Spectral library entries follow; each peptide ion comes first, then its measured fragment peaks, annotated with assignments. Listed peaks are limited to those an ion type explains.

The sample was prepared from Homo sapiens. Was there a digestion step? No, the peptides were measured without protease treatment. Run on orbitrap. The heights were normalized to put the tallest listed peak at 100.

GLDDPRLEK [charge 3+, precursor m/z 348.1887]
> MZ=129.103 rel=21 annotation=y1-H2O
> MZ=130.087 rel=16 annotation=y1-NH3
> MZ=143.118 rel=54 annotation=a2
> MZ=147.113 rel=13 annotation=y1
> MZ=171.113 rel=8 annotation=b2
> MZ=201.124 rel=1 annotation=internal LD-CO
> MZ=203.067 rel=5 annotation=internal DD-CO
> MZ=229.119 rel=2 annotation=internal LD
> MZ=231.062 rel=2 annotation=internal DD
> MZ=254.162 rel=12 annotation=internal PR
> MZ=258.145 rel=2 annotation=a3
> MZ=367.247 rel=4 annotation=internal PRL
> MZ=379.215 rel=1 annotation=y6 2+
> MZ=389.241 rel=1 annotation=y3
> MZ=484.216 rel=1 annotation=internal DDPR
> MZ=496.289 rel=31 annotation=internal PRLE
> MZ=527.331 rel=1 annotation=y4-H2O
> MZ=528.315 rel=2 annotation=y4-NH3
> MZ=545.342 rel=4 annotation=y4
> MZ=624.383 rel=8 annotation=y5-H2O
> MZ=625.369 rel=7 annotation=y5-NH3
> MZ=642.395 rel=100 annotation=y5
> MZ=872.448 rel=5 annotation=y7
Confidence: almost certain, 99%

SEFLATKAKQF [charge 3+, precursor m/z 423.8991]
> MZ=120.081 rel=100 annotation=imm(F)
> MZ=166.087 rel=8 annotation=y1
> MZ=189.088 rel=50 annotation=a2
> MZ=217.083 rel=21 annotation=b2
> MZ=276.135 rel=12 annotation=y2-H2O
> MZ=277.120 rel=15 annotation=y2-NH3
> MZ=283.177 rel=5 annotation=internal ATK-H2O
> MZ=301.188 rel=6 annotation=internal ATK
> MZ=328.235 rel=6 annotation=internal KAK
> MZ=372.225 rel=9 annotation=internal ATKA
> MZ=422.239 rel=6 annotation=y3
> MZ=456.295 rel=17 annotation=internal KAKQ
> MZ=493.278 rel=11 annotation=y4
> MZ=621.376 rel=7 annotation=y5
> MZ=722.422 rel=11 annotation=y6
> MZ=776.434 rel=5 annotation=y7-NH3
> MZ=793.459 rel=31 annotation=y7
> MZ=906.547 rel=12 annotation=y8
Confidence: almost certain, 99%

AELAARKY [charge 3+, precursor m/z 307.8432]
> MZ=136.076 rel=23 annotation=imm(Y)
> MZ=143.082 rel=2 annotation=internal AA
> MZ=157.134 rel=6 annotation=internal LA-CO
> MZ=173.092 rel=19 annotation=a2
> MZ=182.082 rel=4 annotation=y1
> MZ=185.129 rel=3 annotation=internal LA
> MZ=201.088 rel=5 annotation=b2
> MZ=215.140 rel=17 annotation=internal EL-CO
> MZ=225.124 rel=2 annotation=internal EL-H2O
> MZ=228.147 rel=1 annotation=internal AR
> MZ=243.135 rel=2 annotation=internal EL
> MZ=296.163 rel=2 annotation=b3-H2O
> MZ=299.183 rel=6 annotation=internal AAR
> MZ=310.177 rel=4 annotation=y2
> MZ=356.242 rel=5 annotation=internal ARK
> MZ=427.279 rel=10 annotation=internal AARK
> MZ=449.252 rel=3 annotation=y3-NH3
> MZ=466.279 rel=4 annotation=y3
> MZ=520.289 rel=4 annotation=y4-NH3
> MZ=537.316 rel=35 annotation=y4
> MZ=591.327 rel=6 annotation=y5-NH3
> MZ=608.353 rel=100 annotation=y5
> MZ=721.437 rel=9 annotation=y6
> MZ=832.469 rel=6 annotation=y7-H2O
Confidence: almost certain, 99%